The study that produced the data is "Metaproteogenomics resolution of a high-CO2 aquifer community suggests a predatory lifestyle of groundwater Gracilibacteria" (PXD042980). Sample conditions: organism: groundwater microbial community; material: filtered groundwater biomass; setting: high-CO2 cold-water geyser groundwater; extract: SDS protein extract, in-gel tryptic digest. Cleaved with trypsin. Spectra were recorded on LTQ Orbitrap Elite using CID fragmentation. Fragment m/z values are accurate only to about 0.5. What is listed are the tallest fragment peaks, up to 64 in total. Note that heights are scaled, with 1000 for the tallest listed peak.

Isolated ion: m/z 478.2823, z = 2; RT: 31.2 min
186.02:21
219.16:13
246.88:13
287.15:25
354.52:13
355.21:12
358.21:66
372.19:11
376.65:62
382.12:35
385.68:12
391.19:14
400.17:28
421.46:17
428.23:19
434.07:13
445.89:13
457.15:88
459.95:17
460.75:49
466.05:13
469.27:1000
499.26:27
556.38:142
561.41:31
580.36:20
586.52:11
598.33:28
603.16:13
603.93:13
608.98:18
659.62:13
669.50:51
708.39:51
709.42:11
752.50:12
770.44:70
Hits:
#1 ANTLVVPGGK, probability 75%
#2 ANTIVVPGGK, probability 25%
Neutral mass: 954.550 Da
Peak identities for the leading candidate: 186.02: b2; 287.15: b3; 358.21: y4; 382.12: b4-H2O; 400.17: b4; 457.15: y5; 469.27: prec-H2O++; 499.26: b5; 556.38: y6; 598.33: b6; 669.50: y7; 770.44: y8